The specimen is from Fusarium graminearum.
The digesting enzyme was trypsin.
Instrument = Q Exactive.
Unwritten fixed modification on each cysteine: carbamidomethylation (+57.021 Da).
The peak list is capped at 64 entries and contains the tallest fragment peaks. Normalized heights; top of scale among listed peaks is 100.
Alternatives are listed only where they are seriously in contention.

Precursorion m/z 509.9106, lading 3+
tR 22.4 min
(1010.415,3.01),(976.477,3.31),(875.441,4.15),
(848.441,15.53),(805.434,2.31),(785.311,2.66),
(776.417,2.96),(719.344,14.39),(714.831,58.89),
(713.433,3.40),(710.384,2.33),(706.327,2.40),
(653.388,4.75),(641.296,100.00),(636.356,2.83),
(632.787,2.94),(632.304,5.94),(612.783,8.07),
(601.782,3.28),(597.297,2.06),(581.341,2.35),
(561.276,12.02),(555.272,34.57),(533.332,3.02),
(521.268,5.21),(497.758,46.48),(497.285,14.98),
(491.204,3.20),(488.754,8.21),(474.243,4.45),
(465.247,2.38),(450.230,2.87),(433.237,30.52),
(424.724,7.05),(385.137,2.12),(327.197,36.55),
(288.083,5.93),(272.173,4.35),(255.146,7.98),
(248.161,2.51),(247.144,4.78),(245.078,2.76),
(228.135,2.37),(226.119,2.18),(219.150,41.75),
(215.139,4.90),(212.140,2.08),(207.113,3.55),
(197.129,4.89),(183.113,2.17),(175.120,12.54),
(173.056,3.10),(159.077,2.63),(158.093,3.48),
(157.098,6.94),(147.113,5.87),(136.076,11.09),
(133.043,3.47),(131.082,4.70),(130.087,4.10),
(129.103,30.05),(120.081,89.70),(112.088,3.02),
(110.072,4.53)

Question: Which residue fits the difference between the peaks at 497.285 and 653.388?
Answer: The separation is 156.103, consistent with arginine (R) at residue mass 156.101.

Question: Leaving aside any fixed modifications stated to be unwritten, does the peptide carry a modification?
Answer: No, none to report.

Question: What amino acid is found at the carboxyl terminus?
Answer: Arginine, symbol R.

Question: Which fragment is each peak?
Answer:
112.088	Imm-R-NH3
120.081	Imm-F
158.093	y1-NH3
173.056	GD internal
175.120	y1
219.150	a2
226.119	PQ internal
245.078	DE internal
247.144	b2
255.146	y2-NH3
272.173	y2
288.083	GDD internal
327.197	y5++
424.724	y7-NH3++
433.237	y7++
488.754	y8-H2O++
497.285	y4
497.758	y8++
555.272	y9++
612.783	y10++
632.787	y11-NH3++
636.356	y5-NH3
641.296	y11++
653.388	y5
714.831	y12++
848.441	y7-NH3

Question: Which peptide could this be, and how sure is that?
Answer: VFGDDEPDRPQPR
ID confidence: high

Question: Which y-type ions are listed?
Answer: y1, y2, y4, y5, y7, y8, y9, y10, y11 and y12.

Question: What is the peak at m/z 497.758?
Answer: The peak at m/z 497.758 is assigned to y8++, which represents the last 8 residues (EPDRPQPR), charge 2+.